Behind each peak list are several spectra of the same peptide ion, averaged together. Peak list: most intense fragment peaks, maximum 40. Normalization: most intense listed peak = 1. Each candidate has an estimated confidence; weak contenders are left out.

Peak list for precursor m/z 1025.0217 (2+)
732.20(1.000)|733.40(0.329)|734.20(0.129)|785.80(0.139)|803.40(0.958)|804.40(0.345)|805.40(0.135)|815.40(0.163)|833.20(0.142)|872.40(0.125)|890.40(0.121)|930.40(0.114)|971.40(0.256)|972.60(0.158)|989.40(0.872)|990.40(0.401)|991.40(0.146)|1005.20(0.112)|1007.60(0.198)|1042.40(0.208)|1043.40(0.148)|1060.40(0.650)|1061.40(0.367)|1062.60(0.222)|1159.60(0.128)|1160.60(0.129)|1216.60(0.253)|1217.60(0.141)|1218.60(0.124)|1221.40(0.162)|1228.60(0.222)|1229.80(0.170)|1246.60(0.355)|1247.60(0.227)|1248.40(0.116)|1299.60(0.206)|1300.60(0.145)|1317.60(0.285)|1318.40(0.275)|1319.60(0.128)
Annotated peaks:
m/z 732.20: y6
m/z 803.40: y7 +A
m/z 1060.40: y9 +AW
m/z 1159.60: y10 +V
m/z 1216.60: y11 +G
m/z 833.20: b8
m/z 890.40: b9 +G
m/z 1246.60: b12 +VAW
m/z 1317.60: b13 +A
m/z 815.40: b8-H2O
m/z 872.40: b9-H2O
m/z 1228.60: b12-H2O
m/z 1299.60: b13-H2O
m/z 971.40: b10-H2O or y8-H2O
m/z 989.40: y8 or b10
m/z 1042.40: b11-H2O or y9-H2O
m/z 804.40: y7 M+1
m/z 1061.40: y9 M+1
m/z 1217.60: y11 M+1
m/z 1247.60: b12 M+1
m/z 1300.60: b13-H2O M+1
m/z 1318.40: b13 M+1
Shortlist:
1. EGITVYAVGVAWAPMEDLK, 90%
Modifications: none
Molecular formula: C94H145N21O28S
Theoretical neutral mass: 2048.0289 Da
Backbone bonds with an ion: 5 of 18
Residues whose order the peaks leave open: E1-V8, A11-W12, P14-K19

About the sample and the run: Taxon: Danio rerio. The fragmentation method was CID. Fragments were measured at unit resolution, so match them within 0.5 m/z.